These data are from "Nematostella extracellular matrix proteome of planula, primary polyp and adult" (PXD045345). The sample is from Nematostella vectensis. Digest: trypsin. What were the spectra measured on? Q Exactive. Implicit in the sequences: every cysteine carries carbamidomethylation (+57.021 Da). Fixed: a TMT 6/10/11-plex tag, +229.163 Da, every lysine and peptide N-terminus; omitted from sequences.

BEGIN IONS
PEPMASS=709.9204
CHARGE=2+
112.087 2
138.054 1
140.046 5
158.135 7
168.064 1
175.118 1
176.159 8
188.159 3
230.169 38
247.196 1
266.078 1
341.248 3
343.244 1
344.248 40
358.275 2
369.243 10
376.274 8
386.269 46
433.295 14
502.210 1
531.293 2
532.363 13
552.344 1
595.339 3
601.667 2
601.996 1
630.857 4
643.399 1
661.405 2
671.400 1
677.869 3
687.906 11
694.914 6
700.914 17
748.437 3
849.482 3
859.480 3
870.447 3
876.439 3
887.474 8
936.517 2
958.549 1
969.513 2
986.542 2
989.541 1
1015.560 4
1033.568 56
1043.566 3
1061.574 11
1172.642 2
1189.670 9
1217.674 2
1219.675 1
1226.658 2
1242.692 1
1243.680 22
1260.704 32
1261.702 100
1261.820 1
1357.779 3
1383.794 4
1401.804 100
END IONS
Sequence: RPSTSEVGK
Conf.: near certain, 99%
PTMs: only the fixed ones
Elemental formula: C55[13C]8H109N15[15N]2O19
Calculated mass: 1417.8295 Da
Precursor error: -2.3 ppm
Intensity explained: 37%
Bond coverage: 8 of 8
Source protein: Cytochrome b-c1 complex subunit Rieske, mitochondrial (NEMVEDRAFT_v1g212662, A7SI73)
Protein positions: 80-88
Residues whose order the peaks leave open: none
Peak labels:
m/z 112.087: imm R-NH3
m/z 230.169: tag ion
m/z 358.275: a1
m/z 376.274: y1
m/z 386.269: b1
m/z 433.295: y2
m/z 502.210: internal PSTSE
m/z 532.363: y3
m/z 552.344: b3-H2O
m/z 643.399: y4-H2O
m/z 661.405: y4
m/z 671.400: b4
m/z 700.914: parent-H2O²⁺
m/z 748.437: y5
m/z 849.482: y6
m/z 859.480: a6
m/z 870.447: b6-NH3
m/z 887.474: b6
m/z 936.517: y7
m/z 958.549: a7
m/z 969.513: b7-NH3
m/z 986.542: b7
m/z 1015.560: y8-H2O
m/z 1033.568: y8
m/z 1043.566: b8